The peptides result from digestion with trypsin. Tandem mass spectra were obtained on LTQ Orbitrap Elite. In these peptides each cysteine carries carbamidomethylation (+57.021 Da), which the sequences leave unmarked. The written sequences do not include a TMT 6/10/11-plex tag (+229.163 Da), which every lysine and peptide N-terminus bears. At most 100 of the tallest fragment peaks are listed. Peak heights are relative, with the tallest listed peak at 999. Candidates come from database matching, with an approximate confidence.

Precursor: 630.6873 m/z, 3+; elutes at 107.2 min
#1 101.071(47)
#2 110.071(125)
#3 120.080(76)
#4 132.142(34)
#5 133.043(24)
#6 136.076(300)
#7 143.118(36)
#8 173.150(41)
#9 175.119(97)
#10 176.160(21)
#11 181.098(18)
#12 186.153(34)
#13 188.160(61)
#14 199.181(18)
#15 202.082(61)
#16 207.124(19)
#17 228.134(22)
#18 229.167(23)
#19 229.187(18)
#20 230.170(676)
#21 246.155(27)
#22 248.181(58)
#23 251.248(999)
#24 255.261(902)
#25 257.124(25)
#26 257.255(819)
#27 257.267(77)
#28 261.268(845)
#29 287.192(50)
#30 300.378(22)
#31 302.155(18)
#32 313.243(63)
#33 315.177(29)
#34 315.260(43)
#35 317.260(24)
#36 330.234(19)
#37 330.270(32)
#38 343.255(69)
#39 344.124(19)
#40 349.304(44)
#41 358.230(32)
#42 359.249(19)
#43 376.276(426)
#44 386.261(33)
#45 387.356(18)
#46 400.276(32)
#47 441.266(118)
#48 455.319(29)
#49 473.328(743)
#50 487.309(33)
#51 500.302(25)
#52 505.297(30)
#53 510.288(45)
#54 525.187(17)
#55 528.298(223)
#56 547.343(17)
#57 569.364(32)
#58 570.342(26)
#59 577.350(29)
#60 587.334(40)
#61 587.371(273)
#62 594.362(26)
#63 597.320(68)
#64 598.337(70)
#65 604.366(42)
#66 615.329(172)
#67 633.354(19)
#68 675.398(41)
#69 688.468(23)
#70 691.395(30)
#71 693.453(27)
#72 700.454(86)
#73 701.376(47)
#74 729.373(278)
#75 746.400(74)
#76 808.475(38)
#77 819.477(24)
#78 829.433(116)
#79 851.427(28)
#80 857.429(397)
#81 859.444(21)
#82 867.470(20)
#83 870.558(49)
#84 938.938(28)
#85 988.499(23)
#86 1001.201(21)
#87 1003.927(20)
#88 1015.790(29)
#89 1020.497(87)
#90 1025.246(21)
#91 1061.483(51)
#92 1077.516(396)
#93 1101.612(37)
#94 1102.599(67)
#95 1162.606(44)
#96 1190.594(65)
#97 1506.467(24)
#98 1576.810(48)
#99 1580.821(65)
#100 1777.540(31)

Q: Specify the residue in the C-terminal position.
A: Lysine (K).

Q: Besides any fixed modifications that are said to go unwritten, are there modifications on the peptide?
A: None.

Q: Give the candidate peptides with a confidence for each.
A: GPGSSNQYGLINPK (secure)

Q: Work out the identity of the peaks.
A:
101.071 → imm(Q)
136.076 → imm(Y)
230.170 → intact tag
287.192 → b1
359.249 → y1-NH3
376.276 → y1
441.266 → b3
455.319 → y2-H2O
473.328 → y2
500.302 → a4
510.288 → b4-H2O
528.298 → b4
569.364 → y3-H2O
570.342 → y3-NH3
587.334 → a5
587.371 → y3
597.320 → b5-H2O
615.329 → b5
700.454 → y4
701.376 → a6
729.373 → b6
829.433 → a7
857.429 → b7
870.558 → y6
1020.497 → b8
1077.516 → b9
1162.606 → a10
1190.594 → b10

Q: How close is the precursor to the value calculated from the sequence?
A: The m/z calculates to 630.6877, so the error is -0.6 ppm.